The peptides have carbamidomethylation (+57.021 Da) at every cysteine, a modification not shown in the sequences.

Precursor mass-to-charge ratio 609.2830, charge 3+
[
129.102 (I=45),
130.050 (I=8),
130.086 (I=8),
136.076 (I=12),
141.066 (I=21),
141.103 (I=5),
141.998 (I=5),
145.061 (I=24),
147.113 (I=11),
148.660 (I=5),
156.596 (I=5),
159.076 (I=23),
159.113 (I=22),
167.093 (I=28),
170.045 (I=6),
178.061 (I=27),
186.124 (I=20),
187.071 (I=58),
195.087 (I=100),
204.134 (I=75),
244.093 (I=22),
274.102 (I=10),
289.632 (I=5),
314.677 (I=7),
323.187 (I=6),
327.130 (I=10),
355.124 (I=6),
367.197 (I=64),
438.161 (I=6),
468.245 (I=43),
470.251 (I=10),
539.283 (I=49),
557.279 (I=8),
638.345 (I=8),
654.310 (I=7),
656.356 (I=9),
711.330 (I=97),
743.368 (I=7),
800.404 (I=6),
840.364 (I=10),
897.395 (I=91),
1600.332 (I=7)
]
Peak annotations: y1 +K at 147.113; y2 +G at 204.134; y3 +Y at 367.197; y4 +T at 468.245; y5 +A at 539.283; y6 +D at 654.310; y7 +G at 711.330; y9 +GE at 897.395; b2 +GH at 195.087; b4 +KF at 470.251; b5 +S at 557.279; b6 +V at 656.356; b8 +SG at 800.404; y1-18 at 129.102; y1-17 at 130.086; y2-18 at 186.124; b6-18 at 638.345; a2 at 167.093; int(SG) at 145.061; int(GE-28) at 159.076; int(GE) at 187.071; int(GEG) at 244.093; int(SGE) at 274.102; immonium Y at 136.076
Possible sequences:
- GHKFSVSGEGEGDATYGK	99%
PTMs: none | Mass error: -0.4 ppm | Matched intensity: 83% | Backbone bonds with an ion: 13 of 17 | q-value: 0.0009 | Protein match: Green fluorescent protein (GFP, P42212) | Taxon: Aequorea victoria | Precursor neutral mass: 1824.827 Da | Order not fixed by the main ion series: G1-H2, K3-F4, S7-G8, G10-E11

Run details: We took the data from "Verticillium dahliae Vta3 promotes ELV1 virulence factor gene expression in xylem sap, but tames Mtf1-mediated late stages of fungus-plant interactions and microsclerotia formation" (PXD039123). Sample from Verticillium dahliae JR2. Sample details: strain: JR2; material: mycelium; medium: potato dextrose medium; time: 5 days growth; extract: GFP-Trap pull-down eluate. Proteins were proteolysed with trypsin. The measurements were made on Q Exactive HF. These are deconvoluted peaks, so an ion of higher charge, the precursor included, can appear at its 1+ m/z.